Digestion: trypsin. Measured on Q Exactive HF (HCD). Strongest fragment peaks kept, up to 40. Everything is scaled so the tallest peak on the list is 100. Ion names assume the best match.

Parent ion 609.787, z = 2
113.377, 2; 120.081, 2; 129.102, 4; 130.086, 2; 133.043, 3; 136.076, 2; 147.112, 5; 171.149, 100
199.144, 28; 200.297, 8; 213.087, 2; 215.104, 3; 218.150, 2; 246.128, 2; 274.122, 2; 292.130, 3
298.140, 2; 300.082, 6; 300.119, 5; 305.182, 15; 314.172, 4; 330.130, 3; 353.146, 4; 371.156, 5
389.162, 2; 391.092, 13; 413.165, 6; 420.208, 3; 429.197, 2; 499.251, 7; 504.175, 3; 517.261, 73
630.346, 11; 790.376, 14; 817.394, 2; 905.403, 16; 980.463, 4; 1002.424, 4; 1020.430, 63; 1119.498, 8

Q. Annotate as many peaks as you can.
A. 129.102: y1-H2O, 130.086: y1-NH3, 133.043: imm C(cam), 147.112: y1, 171.149: a2, 199.144: b2, 213.087: internal-PD, 215.104: internal-VD, 218.150: y2, 246.128: internal-C(cam)L-CO, 274.122: internal-C(cam)L, 300.119: internal-PDS, 305.182: y3, 314.172: b3, 330.130: internal-VDD, 371.156: internal-PDSA, 391.092: internal-DDC(cam), 420.208: y4, 429.197: b4, 499.251: y5-H2O, 504.175: internal-DDC(cam)L, 517.261: y5, 630.346: y6, 790.376: y7, 905.403: y8, 1002.424: y9-H2O, 1020.430: y9, 1119.498: y10

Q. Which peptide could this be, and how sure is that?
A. VVDDC(cam)LPDSAK (confidence 99%)

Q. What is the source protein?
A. Uncharacterized protein (GEV33_008136, A0A8J6LB50), residues 186 to 196; it is shared, with other genes numbering 2.

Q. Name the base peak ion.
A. m/z 171.149 is due to a2, that is, the first 2 residues (VV), charge 1+, minus CO.

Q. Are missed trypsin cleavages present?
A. No, none.